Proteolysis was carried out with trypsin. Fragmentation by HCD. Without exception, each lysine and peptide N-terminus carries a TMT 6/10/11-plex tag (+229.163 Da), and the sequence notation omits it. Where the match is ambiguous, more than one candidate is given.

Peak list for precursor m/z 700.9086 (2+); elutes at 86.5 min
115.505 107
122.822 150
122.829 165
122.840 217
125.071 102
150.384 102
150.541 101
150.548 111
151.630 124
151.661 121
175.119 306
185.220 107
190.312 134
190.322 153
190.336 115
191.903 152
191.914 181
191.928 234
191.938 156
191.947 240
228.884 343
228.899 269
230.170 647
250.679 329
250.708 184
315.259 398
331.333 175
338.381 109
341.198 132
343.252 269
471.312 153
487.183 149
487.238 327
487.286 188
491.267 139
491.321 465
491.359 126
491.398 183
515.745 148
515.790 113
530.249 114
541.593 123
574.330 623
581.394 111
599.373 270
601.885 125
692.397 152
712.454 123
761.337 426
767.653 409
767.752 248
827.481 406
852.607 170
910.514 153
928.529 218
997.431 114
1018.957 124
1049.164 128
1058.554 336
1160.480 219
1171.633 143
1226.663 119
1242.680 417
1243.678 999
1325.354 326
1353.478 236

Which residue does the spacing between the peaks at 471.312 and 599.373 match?
The interval measures 128.061 and matches glutamine (Q), residue mass 128.059.

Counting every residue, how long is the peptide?
The peptide has 11 residues.

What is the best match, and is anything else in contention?
IGAQIDTIANR, probability 99%

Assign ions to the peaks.
175.12 y_1, 230.17 cleaved tag, 315.26 a_1, 343.25 b_1, 471.31 b_3, 574.33 y_5, 599.37 b_4, 692.40 parent-NH3²⁺, 712.45 b_5, 827.48 b_6, 910.51 b_7-H2O, 928.53 b_7, 1058.55 y_10

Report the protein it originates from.
Toxic anion resistance protein (H0N82_08240, A0A853J4M5), residues 144 to 154 (other genes whose proteins hold it: 3).

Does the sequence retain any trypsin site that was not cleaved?
None were missed.

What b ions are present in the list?
b1, b3, b4, b5, b6 and b7.

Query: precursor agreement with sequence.
The calculated value is m/z 700.9066, and the resulting error is +2.9 ppm.